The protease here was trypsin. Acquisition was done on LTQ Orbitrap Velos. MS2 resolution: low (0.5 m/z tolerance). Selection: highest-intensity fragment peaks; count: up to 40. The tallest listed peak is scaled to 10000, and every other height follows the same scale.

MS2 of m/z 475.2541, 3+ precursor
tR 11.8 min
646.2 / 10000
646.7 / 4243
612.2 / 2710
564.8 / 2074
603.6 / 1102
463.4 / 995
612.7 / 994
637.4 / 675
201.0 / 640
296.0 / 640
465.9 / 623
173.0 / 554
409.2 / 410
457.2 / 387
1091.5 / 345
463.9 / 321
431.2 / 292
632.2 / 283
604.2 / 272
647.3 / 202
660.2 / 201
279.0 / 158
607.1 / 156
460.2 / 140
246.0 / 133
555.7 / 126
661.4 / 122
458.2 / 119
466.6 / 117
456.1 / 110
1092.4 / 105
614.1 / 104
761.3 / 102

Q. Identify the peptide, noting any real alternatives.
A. TVDKSTGKPTLYN
How sure: 99%

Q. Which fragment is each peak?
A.
173.0 a2
201.0 b2
296.0 y2
431.2 b12+++
564.8 b11++
603.6 y11-H2O++ or y11-NH3++
612.2 y11++
632.2 b6
637.4 b12-H2O++
646.2 b12++
1091.5 y10-NH3
1092.4 y10-NH3 isotope